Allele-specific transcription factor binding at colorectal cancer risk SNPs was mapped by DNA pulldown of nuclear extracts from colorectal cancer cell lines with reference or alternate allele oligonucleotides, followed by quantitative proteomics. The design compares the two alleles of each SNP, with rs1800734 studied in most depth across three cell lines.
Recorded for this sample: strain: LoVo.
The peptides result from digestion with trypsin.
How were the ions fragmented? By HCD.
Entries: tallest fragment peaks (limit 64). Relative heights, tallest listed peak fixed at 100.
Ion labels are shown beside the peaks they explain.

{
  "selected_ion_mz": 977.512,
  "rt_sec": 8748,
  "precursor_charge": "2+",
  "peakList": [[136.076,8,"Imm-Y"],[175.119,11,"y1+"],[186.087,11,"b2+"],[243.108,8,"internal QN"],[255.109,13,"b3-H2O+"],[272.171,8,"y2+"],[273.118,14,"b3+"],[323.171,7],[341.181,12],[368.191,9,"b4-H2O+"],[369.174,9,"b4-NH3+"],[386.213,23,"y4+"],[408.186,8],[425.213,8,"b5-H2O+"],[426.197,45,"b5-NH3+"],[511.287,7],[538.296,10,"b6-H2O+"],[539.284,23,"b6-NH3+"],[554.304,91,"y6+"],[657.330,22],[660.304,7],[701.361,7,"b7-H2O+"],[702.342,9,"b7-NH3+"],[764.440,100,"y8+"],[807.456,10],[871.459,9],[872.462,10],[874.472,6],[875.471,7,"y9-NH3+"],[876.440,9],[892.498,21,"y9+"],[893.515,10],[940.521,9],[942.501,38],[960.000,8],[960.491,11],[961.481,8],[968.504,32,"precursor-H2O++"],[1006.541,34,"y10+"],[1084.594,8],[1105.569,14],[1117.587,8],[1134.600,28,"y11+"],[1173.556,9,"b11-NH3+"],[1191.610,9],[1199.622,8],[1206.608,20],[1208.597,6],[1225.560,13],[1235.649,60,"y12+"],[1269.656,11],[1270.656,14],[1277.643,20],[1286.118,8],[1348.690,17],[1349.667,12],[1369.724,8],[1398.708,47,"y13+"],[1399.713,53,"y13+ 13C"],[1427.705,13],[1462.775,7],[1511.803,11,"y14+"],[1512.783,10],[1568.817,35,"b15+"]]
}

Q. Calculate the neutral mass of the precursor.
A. First m/z − 1.00728, then × 2: 1953.009 Da.

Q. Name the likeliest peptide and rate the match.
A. QGSIGLYTQNQPLPAGGPR - confident

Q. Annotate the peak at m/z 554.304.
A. m/z 554.304: y6+, the last 6 residues (PAGGPR), charge 1+.

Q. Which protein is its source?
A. Mediator of RNA polymerase II transcription subunit 12 (MED12, Q93074), residues 1836 to 1854.

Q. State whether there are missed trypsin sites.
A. Zero missed sites.